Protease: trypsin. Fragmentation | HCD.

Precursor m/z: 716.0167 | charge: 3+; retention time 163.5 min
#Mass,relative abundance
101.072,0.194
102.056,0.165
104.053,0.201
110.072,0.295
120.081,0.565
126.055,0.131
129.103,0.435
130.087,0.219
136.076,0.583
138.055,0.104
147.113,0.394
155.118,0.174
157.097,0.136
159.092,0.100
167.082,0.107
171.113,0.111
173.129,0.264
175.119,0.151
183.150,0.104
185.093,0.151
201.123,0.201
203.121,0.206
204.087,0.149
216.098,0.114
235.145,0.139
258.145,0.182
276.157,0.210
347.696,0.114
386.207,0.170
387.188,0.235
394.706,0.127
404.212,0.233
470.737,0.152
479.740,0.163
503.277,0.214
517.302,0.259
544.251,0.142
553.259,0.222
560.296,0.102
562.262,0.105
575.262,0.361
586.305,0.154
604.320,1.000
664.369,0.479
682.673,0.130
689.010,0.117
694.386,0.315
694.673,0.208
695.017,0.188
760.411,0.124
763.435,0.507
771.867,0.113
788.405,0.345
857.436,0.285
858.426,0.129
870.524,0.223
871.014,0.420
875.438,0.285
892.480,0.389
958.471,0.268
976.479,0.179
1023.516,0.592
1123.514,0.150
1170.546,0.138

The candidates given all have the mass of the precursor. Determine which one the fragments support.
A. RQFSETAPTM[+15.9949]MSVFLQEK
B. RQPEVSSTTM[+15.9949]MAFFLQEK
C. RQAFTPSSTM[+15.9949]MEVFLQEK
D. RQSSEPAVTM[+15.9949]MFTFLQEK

(C)

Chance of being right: 0.99
Fragment ions: 147.11: y1 +K, 276.16: y2 +E, 404.21: y3 +Q, 517.30: y4 +L, 664.37: y5 +F, 763.44: y6 +V, 892.48: y7 +E, 1023.52: y8 +M, 1170.55: y9 +M[+15.9949], 771.87: y13(2+), 503.28: b4, 604.32: b5 +T, 788.41: b7 +PS, 394.71: b7(2+), 875.44: b8 +S, 976.48: b9 +T, 1123.51: b10 +M[+15.9949], 562.26: b10(2+), 129.10: y1-18, 130.09: y1-17, 258.15: y2-18, 386.21: y3-18, 387.19: y3-17, 586.31: b5-18, 857.44: b8-18, 858.43: b8-17, 958.47: b9-18, 479.74: b9-18(2+), 553.26: b10-18(2+), 760.41: a7, 157.10: internal PS-28, 167.08: internal PS-18, 185.09: internal PS, 101.07: Imm-Q, 102.06: Imm-E, 104.05: Imm-M, 120.08: Imm-F